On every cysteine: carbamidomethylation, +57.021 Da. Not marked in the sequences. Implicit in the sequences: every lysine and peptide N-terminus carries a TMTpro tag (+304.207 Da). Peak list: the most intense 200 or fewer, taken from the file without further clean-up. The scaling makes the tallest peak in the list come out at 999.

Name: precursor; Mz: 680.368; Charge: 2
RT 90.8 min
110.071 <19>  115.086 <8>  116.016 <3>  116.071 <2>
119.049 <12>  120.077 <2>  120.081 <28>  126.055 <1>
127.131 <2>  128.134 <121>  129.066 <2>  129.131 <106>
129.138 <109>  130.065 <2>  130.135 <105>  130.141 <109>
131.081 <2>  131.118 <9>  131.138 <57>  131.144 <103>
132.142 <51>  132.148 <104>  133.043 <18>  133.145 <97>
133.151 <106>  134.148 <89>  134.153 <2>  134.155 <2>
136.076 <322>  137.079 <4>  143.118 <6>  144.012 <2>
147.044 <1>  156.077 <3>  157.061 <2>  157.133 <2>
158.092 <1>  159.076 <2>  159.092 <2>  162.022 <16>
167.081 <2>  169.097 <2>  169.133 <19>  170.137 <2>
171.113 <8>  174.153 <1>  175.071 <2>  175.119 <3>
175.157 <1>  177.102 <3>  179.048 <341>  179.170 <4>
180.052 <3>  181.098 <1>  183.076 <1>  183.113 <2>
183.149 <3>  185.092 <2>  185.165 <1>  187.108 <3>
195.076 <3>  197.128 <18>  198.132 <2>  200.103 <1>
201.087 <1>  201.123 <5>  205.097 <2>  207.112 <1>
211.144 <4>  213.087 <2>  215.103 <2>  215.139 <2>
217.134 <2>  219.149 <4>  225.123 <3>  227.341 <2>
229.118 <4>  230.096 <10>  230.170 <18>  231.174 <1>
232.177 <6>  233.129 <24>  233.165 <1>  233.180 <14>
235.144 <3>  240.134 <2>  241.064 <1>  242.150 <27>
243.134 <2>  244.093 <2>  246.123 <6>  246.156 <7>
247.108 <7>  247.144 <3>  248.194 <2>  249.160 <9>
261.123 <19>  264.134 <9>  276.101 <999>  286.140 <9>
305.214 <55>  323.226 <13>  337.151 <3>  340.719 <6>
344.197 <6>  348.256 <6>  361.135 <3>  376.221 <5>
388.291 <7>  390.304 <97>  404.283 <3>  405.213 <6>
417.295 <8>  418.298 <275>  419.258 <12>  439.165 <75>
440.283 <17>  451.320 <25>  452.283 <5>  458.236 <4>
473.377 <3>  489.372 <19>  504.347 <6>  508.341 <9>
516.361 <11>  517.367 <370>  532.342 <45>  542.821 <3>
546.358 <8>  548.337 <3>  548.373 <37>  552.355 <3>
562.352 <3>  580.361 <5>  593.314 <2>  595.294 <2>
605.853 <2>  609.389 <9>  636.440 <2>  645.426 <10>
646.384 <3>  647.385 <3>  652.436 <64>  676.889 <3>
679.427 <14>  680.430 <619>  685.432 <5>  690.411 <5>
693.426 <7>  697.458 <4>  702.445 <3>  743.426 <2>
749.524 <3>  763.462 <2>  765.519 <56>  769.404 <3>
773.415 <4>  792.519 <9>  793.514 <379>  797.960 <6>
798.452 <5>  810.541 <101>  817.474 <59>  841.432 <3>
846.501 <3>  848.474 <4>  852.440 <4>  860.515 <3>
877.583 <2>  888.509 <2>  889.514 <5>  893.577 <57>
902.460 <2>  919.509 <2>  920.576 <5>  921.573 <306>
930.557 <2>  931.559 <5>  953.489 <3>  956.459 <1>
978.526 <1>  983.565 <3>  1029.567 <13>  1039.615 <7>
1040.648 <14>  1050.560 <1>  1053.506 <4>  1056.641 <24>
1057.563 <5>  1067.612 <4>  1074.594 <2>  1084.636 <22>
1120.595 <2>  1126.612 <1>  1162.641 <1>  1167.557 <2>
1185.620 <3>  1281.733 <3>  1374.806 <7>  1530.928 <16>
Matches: {"IVYLQYPC": "secure"}
Mods: only the fixed ones
Molecular formula: C58[13C]7H99N11[15N]2O16S
Theoretical neutral mass: 1358.7229 Da
Explained intensity: 74%
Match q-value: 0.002
Taxon: Rattus norvegicus
Measured neutral mass: 1358.721 Da
Peak assignments:
276.101	y2
793.514	b4
517.367	b2
179.048	y1
136.076	immonium Y
921.573	b5
418.298	b1
128.134	reporter
130.141	reporter
129.138	reporter
129.131	reporter
133.151	reporter
130.135	reporter
132.148	reporter
131.144	reporter
133.145	reporter
390.304	a1
134.148	reporter
439.165	y3
652.436	a3
131.138	reporter
893.577	a5
765.519	a4
305.214	tag ion
132.142	reporter
242.150	internal LQ
1056.641	a6
233.129	internal YP-CO
1084.636	b6
261.123	internal YP
489.372	a2
133.043	immonium C(cam)
405.213	internal YLQ
376.221	internal VYL
1067.612	b6-NH3
137.079	immonium Y iso1
180.052	y1 iso1
127.131	reporter
134.155	reporter
134.153	reporter

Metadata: Taxonomy: Rattus norvegicus. Sample details: material: hippocampus; time: aged (70 weeks old at start); tmt mix: ethanol gavage and water gavage rats; fraction: 14. Digestion of the proteins employed trypsin. What were the spectra measured on? Q Exactive HF.